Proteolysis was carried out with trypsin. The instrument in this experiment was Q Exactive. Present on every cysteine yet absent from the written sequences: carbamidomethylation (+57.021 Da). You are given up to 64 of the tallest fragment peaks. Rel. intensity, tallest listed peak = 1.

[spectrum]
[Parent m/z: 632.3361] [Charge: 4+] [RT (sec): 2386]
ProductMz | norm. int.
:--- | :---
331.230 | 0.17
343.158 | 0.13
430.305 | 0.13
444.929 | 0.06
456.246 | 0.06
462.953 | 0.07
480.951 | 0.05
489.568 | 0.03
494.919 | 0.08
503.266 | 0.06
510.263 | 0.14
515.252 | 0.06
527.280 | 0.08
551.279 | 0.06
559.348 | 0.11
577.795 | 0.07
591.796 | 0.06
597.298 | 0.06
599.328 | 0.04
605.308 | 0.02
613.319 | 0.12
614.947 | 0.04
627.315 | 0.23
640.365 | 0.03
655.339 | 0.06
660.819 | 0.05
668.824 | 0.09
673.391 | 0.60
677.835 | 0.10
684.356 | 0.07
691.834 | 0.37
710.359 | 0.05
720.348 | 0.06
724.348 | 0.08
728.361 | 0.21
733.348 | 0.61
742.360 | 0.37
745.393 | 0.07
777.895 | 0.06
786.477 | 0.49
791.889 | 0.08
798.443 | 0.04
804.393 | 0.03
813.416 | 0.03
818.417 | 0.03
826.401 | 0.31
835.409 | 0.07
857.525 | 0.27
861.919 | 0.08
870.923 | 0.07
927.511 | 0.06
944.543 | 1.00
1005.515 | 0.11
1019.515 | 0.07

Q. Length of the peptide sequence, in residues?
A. Number of residues: 23.

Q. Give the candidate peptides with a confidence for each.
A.
  KSPSQAEKYYAETVSALNEVLAK (0.99)

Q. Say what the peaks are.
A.
mz,ion
430.305,y4
456.246,int. LNEV
510.263,b9^2
559.348,y5
591.796,b10^2
627.315,b11^2
673.391,y6
691.834,b12^2
728.361,b7
733.348,b13-H2O^2
742.360,b13^2
745.393,y14-H2O^2
786.477,y7
791.889,b14^2
826.401,b15-H2O^2
835.409,b15^2
861.919,b16-H2O^2
870.923,b16^2
927.511,y9-NH3
944.543,y9
1019.515,b9